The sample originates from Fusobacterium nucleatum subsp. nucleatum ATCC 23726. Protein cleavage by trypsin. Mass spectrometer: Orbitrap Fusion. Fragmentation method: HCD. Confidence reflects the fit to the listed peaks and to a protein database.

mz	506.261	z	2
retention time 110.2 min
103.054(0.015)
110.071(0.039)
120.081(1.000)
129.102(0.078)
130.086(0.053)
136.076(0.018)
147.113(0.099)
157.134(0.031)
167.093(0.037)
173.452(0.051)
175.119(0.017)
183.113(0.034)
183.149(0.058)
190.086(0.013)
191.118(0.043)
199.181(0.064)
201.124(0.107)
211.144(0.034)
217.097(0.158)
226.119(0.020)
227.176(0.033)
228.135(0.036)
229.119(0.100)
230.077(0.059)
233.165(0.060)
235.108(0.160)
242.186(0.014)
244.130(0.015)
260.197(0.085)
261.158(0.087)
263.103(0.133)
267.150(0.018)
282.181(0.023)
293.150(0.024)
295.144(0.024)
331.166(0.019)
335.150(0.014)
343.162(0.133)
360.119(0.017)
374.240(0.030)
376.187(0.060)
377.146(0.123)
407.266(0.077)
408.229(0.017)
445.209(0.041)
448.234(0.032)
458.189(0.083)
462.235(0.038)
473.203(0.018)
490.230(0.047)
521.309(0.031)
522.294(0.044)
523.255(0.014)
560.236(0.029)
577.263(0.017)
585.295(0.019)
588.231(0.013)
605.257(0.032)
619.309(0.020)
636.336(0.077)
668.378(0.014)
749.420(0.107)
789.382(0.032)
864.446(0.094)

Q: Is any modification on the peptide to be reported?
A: No.

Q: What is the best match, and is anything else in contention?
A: FDLNDFLK (99%)

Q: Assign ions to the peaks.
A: imm(F) = 120.081, y1-H2O = 129.102, y1-NH3 = 130.086, y1 = 147.113, int(DL-CO) = 201.124, int(LN) = 228.135, int(DL) = 229.119, int(ND) = 230.077, int(FL-CO) = 233.165, a2 = 235.108, y2-H2O = 242.186, y2 = 260.197, int(FL) = 261.158, b2 = 263.103, int(DLN) = 343.162, b3 = 376.187, int(NDF) = 377.146, y3 = 407.266, int(DLND) = 458.189, a4 = 462.235, b4-NH3 = 473.203, b4 = 490.230, y4 = 522.294, a5 = 577.263, b5-NH3 = 588.231, b5 = 605.257, y5-NH3 = 619.309, y5 = 636.336, y6 = 749.420, y7 = 864.446

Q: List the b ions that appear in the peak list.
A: b2, b3, b4 and b5.

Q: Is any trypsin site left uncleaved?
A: No missed sites.

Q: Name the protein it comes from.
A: Signal recognition particle protein (ffh, D5RDD1), residues 327 to 334.